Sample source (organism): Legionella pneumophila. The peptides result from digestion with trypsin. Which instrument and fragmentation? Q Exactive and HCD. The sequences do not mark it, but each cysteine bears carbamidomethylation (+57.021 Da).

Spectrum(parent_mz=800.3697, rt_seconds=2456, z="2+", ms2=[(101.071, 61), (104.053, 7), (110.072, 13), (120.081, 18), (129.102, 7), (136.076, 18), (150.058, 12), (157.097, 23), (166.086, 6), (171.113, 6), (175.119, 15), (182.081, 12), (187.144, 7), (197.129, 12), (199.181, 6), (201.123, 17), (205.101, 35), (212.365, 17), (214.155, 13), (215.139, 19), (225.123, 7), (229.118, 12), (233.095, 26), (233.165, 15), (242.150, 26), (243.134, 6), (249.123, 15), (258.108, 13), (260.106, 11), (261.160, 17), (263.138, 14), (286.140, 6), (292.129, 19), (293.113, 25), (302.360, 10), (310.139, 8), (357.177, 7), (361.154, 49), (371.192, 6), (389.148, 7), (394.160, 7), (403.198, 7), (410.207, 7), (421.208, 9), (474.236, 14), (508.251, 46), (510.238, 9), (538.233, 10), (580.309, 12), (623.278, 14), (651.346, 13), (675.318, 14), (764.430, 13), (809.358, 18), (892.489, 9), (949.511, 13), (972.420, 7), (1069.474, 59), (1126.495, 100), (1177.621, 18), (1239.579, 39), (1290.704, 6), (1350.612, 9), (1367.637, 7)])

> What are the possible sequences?
TMQLGPYWDGFER - 0.99

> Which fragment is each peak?
175.119 (y1), 508.251 (y4), 623.278 (y5), 809.358 (y6), 972.420 (y7), 1069.474 (y8), 1126.495 (y9), 1239.579 (y10), 1367.637 (y11), 233.095 (b2), 361.154 (b3), 474.236 (b4), 1350.612 (y11-17), 675.318 (y11-18^2+), 205.101 (a2), 171.113 (int LG), 214.155 (int QL-28), 242.150 (int QL), 260.106 (int MQ), 101.071 (Imm-Q), 104.053 (Imm-M), 120.081 (Imm-F), 136.076 (Imm-Y)